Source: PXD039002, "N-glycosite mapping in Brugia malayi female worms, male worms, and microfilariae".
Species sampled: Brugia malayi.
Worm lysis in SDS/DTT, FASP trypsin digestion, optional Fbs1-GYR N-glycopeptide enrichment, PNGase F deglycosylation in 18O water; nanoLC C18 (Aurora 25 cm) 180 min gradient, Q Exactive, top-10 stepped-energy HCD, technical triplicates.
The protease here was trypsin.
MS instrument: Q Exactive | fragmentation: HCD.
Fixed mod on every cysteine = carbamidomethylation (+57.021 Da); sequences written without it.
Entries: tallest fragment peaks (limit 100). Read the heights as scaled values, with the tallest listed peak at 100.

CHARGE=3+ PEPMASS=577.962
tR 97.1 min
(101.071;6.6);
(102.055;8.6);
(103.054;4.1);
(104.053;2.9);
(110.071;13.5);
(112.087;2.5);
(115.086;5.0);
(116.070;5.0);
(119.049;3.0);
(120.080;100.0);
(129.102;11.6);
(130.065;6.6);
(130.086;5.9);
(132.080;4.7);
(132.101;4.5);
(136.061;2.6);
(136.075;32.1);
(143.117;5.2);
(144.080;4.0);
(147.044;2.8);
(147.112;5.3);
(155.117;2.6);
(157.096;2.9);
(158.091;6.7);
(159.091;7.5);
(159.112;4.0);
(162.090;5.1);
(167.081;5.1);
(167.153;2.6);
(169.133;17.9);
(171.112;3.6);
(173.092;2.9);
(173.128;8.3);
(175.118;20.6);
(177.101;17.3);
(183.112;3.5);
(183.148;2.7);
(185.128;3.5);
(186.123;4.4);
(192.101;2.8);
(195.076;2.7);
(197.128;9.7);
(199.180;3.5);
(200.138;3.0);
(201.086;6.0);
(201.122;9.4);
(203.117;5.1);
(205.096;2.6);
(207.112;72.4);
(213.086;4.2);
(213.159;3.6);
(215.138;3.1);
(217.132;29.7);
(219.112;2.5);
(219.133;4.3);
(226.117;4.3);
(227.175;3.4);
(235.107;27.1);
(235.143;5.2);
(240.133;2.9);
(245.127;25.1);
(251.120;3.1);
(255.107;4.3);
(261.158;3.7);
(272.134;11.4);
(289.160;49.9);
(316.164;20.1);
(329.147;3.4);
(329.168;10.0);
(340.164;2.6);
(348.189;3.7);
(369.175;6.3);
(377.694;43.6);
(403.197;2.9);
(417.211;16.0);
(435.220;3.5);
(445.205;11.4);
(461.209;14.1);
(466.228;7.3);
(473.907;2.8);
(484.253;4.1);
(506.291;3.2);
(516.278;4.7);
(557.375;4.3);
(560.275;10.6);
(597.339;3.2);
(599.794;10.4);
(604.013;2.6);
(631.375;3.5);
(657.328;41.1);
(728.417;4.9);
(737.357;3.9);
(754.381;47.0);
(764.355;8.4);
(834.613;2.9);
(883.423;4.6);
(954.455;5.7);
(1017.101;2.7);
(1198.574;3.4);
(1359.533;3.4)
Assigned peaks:
| m/z | ion |
|---|---|
| 175.118 | y1 +R |
| 289.160 | y2 +N |
| 461.209 | y4 +GD |
| 560.275 | y5 +V |
| 657.328 | y6 +P |
| 329.168 | y6^2 |
| 754.381 | y7 +P |
| 377.694 | y7^2 |
| 883.423 | y8 +E |
| 954.455 | y9 +A |
| 1198.574 | y11 +PF |
| 599.794 | y11^2 |
| 235.107 | b2 +SF |
| 348.189 | b3 +L |
| 435.220 | b4 +S |
| 158.091 | y1-17 |
| 272.134 | y2-17 |
| 737.357 | y7-17 |
| 417.211 | b4-18 |
| 516.278 | b5-18 |
| 207.112 | a2 |
| 129.102 | int(VG-28) |
| 157.096 | int(VG) |
| 169.133 | int(VP-28) |
| 173.092 | int(AE-28) |
| 173.128 | int(LS-28) |
| 183.112 | int(LS-18) |
| 197.128 | int(VP) |
| 201.086 | int(AE) |
| 201.122 | int(LS) |
| 217.132 | int(PF-28) |
| 219.112 | int(FA) |
| 245.127 | int(PF) |
| 261.158 | int(FL) |
| 316.164 | int(PFA) |
| 369.175 | int(PVGD) |
| 445.205 | int(PFAE) |
| 466.228 | int(PPVGD) |
| 102.055 | immonium E |
| 112.087 | immonium R-17 |
| 120.080 | immonium F |
Sequence: SFLSVPFAEPPVGDNR
Probability correct: 99%
Mods: none
Monoisotopic mass: 1730.8628 Da
Backbone bonds with an ion: 12 of 15
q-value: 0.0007
Protein: Carboxylic ester hydrolase (Bma-ace-3, A0A0H5S7R0)
Precursor neutral mass: 1730.864 Da
Order taken from the database: S1-F2, P6-F7, G13-D14